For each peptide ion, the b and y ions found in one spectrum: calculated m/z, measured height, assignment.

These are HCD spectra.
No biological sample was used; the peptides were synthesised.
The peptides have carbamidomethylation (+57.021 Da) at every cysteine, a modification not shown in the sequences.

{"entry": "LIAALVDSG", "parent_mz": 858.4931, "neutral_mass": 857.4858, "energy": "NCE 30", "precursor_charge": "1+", "ions": {"163.071": [30, "y2"], "227.175": [230, "b2"], "278.098": [60, "y3"], "298.213": [490, "b3"], "369.250": [999, "b4"], "377.167": [40, "y4"], "482.334": [300, "b5"], "490.251": [30, "y5"], "581.402": [50, "b6"], "696.429": [20, "b7"]}}

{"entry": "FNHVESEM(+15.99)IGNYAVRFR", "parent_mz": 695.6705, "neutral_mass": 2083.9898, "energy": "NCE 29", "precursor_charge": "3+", "ions": {"175.119": [170, "y1"], "262.119": [80, "b2"], "322.187": [20, "y2"], "399.178": [619, "b3"], "491.764": [60, "y8^2+"], "498.246": [150, "b4"], "548.307": [50, "y9^2+"], "621.824": [60, "y10^2+"], "627.289": [70, "b5"], "686.346": [160, "y11^2+"], "729.862": [210, "y12^2+"], "794.383": [999, "y13^2+"], "843.917": [709, "y14^2+"], "912.446": [380, "y15^2+"], "969.468": [40, "y16^2+"], "1910.885": [40, "b16"]}}

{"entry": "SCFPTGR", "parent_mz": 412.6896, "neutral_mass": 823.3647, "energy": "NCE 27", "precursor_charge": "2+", "ions": {"175.119": [30, "y1"], "215.624": [60, "y4^2+"], "232.140": [10, "y2"], "248.070": [470, "b2"], "289.158": [40, "y5^2+"], "333.188": [40, "y3"], "369.174": [20, "y6^2+"], "395.138": [30, "b3"], "430.241": [999, "y4"], "577.309": [879, "y5"], "737.340": [10, "y6"]}}

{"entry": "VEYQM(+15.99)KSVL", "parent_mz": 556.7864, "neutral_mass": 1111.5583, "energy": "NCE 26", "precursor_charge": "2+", "ions": {"132.102": [330, "y1"], "229.118": [999, "b2"], "231.170": [160, "y2"], "361.199": [20, "y6^2+"], "392.182": [100, "b3"], "398.189": [60, "b6^2+"], "441.705": [440, "b7^2+"], "442.731": [539, "y7^2+"], "446.297": [110, "y4"], "491.239": [110, "b8^2+"], "507.252": [50, "y8^2+"], "520.240": [40, "b4"], "593.333": [240, "y5"], "667.276": [70, "b5"], "721.391": [200, "y6"], "795.371": [100, "b6"], "882.403": [519, "b7"], "884.455": [889, "y7"], "981.471": [280, "b8"], "1013.497": [160, "y8"]}}

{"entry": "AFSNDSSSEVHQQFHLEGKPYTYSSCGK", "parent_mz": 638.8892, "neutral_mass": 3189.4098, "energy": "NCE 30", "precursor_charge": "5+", "ions": {"147.113": [50, "y1"], "204.134": [130, "y2"], "219.113": [689, "b2"], "306.145": [130, "b3"], "364.165": [120, "y3"], "451.197": [180, "y4"], "531.732": [400, "y9^2+"], "538.229": [370, "y5"], "542.924": [40, "y14^3+"], "624.290": [160, "y11^2+"], "677.319": [40, "y17^3+"], "688.811": [150, "y12^2+"], "701.292": [440, "y6"], "723.006": [649, "y18^3+"], "745.353": [280, "y13^2+"], "756.029": [330, "y19^3+"], "799.043": [170, "y20^3+"], "802.340": [490, "y7"], "813.883": [180, "y14^2+"], "828.053": [480, "y21^3+"], "857.064": [739, "y22^3+"], "886.075": [609, "y23^3+"], "887.417": [190, "y15^2+"], "924.417": [729, "y24^3+"], "951.446": [170, "y16^2+"], "965.403": [150, "y8"], "1015.475": [200, "y17^2+"], "1062.456": [999, "y9"], "1084.005": [280, "y18^2+"], "1247.573": [130, "y11"], "1376.615": [50, "y12"]}}

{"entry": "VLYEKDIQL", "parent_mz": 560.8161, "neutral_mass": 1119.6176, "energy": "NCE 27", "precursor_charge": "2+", "ions": {"132.102": [130, "y1"], "213.160": [549, "b2"], "260.160": [50, "y2"], "376.223": [30, "b3"], "454.740": [40, "y7^2+"], "495.269": [30, "b8^2+"], "505.266": [20, "b4"], "511.282": [20, "y8^2+"], "616.366": [120, "y5"], "745.409": [200, "y6"], "748.388": [90, "b6"], "861.472": [160, "b7"], "908.472": [999, "y7"], "989.530": [100, "b8"], "1021.556": [130, "y8"]}}

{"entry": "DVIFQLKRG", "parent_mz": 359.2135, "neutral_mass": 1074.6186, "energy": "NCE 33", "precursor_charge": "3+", "ions": {"215.103": [130, "b2"], "232.140": [110, "y2"], "237.163": [20, "y4^2+"], "301.193": [110, "y5^2+"], "360.235": [260, "y3"], "374.727": [899, "y6^2+"], "422.750": [20, "b7^2+"], "431.269": [230, "y7^2+"], "473.319": [779, "y4"], "601.378": [999, "y5"], "748.446": [549, "y6"]}}

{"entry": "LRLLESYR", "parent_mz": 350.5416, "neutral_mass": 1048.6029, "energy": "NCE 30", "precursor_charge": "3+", "ions": {"175.119": [470, "y1"], "192.142": [40, "b3^2+"], "213.111": [60, "y3^2+"], "270.192": [739, "b2"], "338.182": [270, "y2"], "383.277": [669, "b3"], "425.214": [999, "y3"], "468.767": [170, "y7^2+"], "496.361": [480, "b4"], "554.257": [480, "y4"], "625.403": [70, "b5"], "667.341": [30, "y5"]}}

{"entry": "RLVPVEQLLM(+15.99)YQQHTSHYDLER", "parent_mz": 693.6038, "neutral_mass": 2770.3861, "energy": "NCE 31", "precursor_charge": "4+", "ions": {"175.119": [290, "y1"], "233.660": [160, "b4^2+"], "270.192": [40, "b2"], "283.195": [60, "b5^2+"], "304.162": [60, "y2"], "347.716": [200, "b6^2+"], "369.261": [989, "b3"], "411.745": [110, "b7^2+"], "416.701": [40, "y6^2+"], "417.246": [290, "y3"], "466.314": [30, "b4"], "468.287": [110, "b8^2+"], "510.741": [40, "y8^2+"], "524.829": [20, "b9^2+"], "526.243": [40, "y12^3+"], "532.273": [180, "y4"], "565.382": [929, "b5"], "575.255": [60, "y13^3+"], "579.270": [110, "y9^2+"], "612.949": [70, "y14^3+"], "618.329": [20, "b15^3+"], "643.300": [50, "y10^2+"], "650.644": [40, "y15^3+"], "695.336": [140, "y5"], "707.329": [130, "y11^2+"], "788.861": [500, "y12^2+"], "822.483": [999, "b7"], "832.395": [150, "y6"], "862.378": [529, "y13^2+"], "918.920": [400, "y14^2+"], "919.427": [739, "y7"], "926.991": [40, "b15^2+"], "935.567": [350, "b8"], "975.462": [150, "y15^2+"], "1020.474": [240, "y8"], "1039.492": [30, "y16^2+"], "1048.651": [50, "b9"], "1104.013": [30, "y17^2+"], "1157.533": [200, "y9"], "1195.687": [20, "b10"], "1285.592": [90, "y10"], "1413.651": [40, "y11"], "1576.714": [20, "y12"]}}

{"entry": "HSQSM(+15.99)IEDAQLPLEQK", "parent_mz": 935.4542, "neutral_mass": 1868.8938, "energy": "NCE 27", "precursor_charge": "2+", "ions": {"147.113": [40, "y1"], "225.098": [250, "b2"], "275.171": [150, "y2"], "353.157": [60, "b3"], "404.214": [80, "y3"], "440.189": [40, "b4"], "472.693": [20, "b8^2+"], "508.211": [20, "b9^2+"], "517.298": [30, "y4"], "572.240": [30, "b10^2+"], "587.224": [80, "b5"], "614.351": [999, "y5"], "628.782": [60, "b11^2+"], "677.309": [20, "b12^2+"], "700.308": [100, "b6"], "727.435": [160, "y6"], "829.351": [50, "b7"], "855.493": [40, "y7"], "866.925": [20, "y15^2+"], "926.531": [110, "y8"], "944.378": [120, "b8"], "1015.415": [60, "b9"], "1041.557": [90, "y9"], "1143.474": [220, "b10"], "1170.600": [120, "y10"], "1256.558": [460, "b11"], "1283.684": [80, "y11"], "1430.720": [20, "y12"], "1466.694": [30, "b13"], "1517.752": [50, "y13"], "1595.737": [100, "b14"], "1645.810": [40, "y14"], "1723.796": [10, "b15"], "1732.842": [30, "y15"]}}

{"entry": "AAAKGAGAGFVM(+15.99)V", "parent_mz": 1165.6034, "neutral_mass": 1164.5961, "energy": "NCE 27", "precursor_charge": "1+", "ions": {"265.122": [120, "y2"], "364.190": [110, "y3"], "470.272": [160, "b6"], "527.294": [160, "b7"], "568.280": [80, "y5"], "598.331": [420, "b8"], "655.352": [170, "b9"], "696.339": [230, "y7"], "767.376": [80, "y8"], "802.421": [569, "b10"], "824.397": [340, "y9"], "901.489": [999, "b11"], "952.492": [150, "y10"], "1023.529": [200, "y11"], "1048.524": [270, "b12"]}}

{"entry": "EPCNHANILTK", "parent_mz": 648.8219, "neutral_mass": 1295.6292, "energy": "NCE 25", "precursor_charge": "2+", "ions": {"147.113": [280, "y1"], "248.160": [669, "y2"], "361.245": [300, "y3"], "387.133": [40, "b3"], "398.737": [10, "y7^2+"], "455.759": [50, "y8^2+"], "468.703": [20, "b8^2+"], "474.329": [110, "y4"], "535.774": [579, "y9^2+"], "575.769": [50, "b10^2+"], "584.301": [999, "y10^2+"], "588.372": [190, "y5"], "638.235": [60, "b5"], "659.409": [400, "y6"], "709.272": [20, "b6"], "796.468": [260, "y7"], "823.315": [20, "b7"], "910.510": [130, "y8"], "936.399": [110, "b8"], "1049.483": [170, "b9"], "1070.541": [90, "y9"], "1150.531": [120, "b10"]}}